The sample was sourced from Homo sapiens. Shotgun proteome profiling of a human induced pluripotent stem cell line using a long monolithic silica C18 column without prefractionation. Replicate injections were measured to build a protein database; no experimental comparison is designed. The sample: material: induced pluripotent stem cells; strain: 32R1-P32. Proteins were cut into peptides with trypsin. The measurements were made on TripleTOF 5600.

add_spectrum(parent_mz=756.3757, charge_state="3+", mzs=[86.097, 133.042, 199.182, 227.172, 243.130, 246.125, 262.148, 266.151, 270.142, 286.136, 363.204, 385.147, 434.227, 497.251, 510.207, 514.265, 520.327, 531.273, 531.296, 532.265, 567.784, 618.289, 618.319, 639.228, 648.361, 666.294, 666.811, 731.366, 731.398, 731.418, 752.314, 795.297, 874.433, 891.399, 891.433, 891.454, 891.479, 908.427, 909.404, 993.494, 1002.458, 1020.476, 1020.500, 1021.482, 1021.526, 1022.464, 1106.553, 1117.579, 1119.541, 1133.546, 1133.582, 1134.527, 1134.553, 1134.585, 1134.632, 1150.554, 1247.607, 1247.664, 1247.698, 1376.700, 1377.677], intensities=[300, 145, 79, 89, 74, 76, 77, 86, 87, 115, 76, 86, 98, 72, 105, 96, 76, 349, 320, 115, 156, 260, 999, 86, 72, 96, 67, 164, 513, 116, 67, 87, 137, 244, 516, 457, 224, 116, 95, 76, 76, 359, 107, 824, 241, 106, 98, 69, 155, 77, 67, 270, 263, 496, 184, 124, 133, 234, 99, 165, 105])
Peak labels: 262.148 [y2], 363.204 [y3], 531.296 [y5], 266.151 [y5²⁺], 618.319 [y6], 731.398 [y7], 891.433 [y8], 1020.476 [y9], 1133.546 [y10], 227.172 [b2], 520.327 [b5], 1021.482 [b9], 1134.585 [b10], 567.784 [b10²⁺], 1247.664 [b11], 1376.700 [b12], 514.265 [y5-NH3], 1002.458 [y9-H2O], 874.433 [b8-H2O], 199.182 [a2], 993.494 [a9], 270.142 [int. PAT], 86.097 [immonium L/I], 133.042 [immonium C(cam)]
Candidate peptides:
1. IIGVHQEDELLEC(cam)LSPATSR - near certain, 99%
Precursor error: -9.3 ppm | Intensity explained: 54% | Bonds covered: 11 of 19 | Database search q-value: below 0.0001 | Taxon: Homo sapiens | Stretches of unproven order: G3-H5, Q6-E9, P16-A17, S19-R20